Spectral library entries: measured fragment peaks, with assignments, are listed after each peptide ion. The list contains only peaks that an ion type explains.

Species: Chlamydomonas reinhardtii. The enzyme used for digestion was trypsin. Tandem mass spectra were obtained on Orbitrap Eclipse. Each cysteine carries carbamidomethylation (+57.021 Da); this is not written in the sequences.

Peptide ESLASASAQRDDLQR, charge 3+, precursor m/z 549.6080
157.134,12 = internal LA-CO / 159.076,14 = internal AS / 173.128,17 = internal SL-CO / 175.119,24 = y1 /
185.128,10 = internal LA / 189.087,27 = a2 / 199.071,53 = b2-H2O / 201.123,10 = internal SL /
217.082,38 = b2 / 266.150,60 = y4 2+ / 312.155,160 = b3-H2O / 330.166,21 = b3 /
383.193,92 = b4-H2O / 401.204,11 = b4 / 401.712,12 = y6 2+ / 416.262,52 = y3 /
439.888,14 = y12 3+ / 465.741,22 = y7 2+ / 470.225,33 = b5-H2O / 477.583,22 = y13 3+ /
501.260,56 = b10 2+ / 531.289,24 = y4 / 543.605,34 = p-H2O 3+ / 543.939,41 = p-H2O 3+ 13C /
544.776,226 = y9 2+ / 580.295,376 = y10 2+ / 614.805,33 = y11-H2O 2+ / 623.811,999 = y11 2+ /
650.324,65 = y12-H2O 2+ / 659.329,669 = y12 2+ / 715.871,192 = y13 2+ / 759.387,55 = y14 2+
Assignment confidence: very strong, 99%